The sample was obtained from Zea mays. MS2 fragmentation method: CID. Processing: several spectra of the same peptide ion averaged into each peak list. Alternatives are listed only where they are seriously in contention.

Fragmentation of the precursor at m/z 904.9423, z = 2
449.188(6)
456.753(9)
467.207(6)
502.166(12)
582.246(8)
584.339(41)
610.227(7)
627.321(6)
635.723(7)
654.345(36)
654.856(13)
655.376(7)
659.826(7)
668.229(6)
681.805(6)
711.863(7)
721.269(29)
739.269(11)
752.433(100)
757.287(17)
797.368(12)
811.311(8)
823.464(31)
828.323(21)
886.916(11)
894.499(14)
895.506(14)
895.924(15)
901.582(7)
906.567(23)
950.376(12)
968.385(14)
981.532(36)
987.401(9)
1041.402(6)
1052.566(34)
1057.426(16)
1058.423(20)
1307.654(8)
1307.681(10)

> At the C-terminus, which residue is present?
R (arginine).

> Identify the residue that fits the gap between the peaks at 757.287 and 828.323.
Between the peaks lies a gap of 71.036, matching alanine (A), for which the residue mass is 71.037.

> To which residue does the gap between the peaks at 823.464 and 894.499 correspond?
Subtraction gives 71.035, which matches the residue mass of alanine (A) (71.037).

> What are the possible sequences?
{"EQEDPSAASAAPAPAAVAR": 0.99}

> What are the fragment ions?
752.43 = y8, 584.34 = y6, 981.53 = y11, 654.35 = y15²⁺, 1052.57 = y12, 823.46 = y9, 828.32 = b8, 1058.42 = b11 iso1, 757.29 = b7, 1057.43 = b11, 895.92 = parent-H2O²⁺, 968.39 = b10-H2O, 894.50 = y10, 895.51 = y10 iso1, 654.86 = y15²⁺ iso1, 502.17 = b4, 739.27 = b7-H2O, 1307.68 = y15, 655.38 = y7, 711.86 = y16²⁺

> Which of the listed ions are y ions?
y6, y7, y8, y9, y10, y11, y12, y15 and y16.

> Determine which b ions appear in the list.
b4, b7, b8 and b11.

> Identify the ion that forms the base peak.
The peak at m/z 752.433 is the ion y8, which here means the last 8 residues (PAPAAVAR), charge 1+.

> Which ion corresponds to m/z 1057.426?
The peak at m/z 1057.426 is b11: the first 11 residues (EQEDPSAASAA), charge 1+.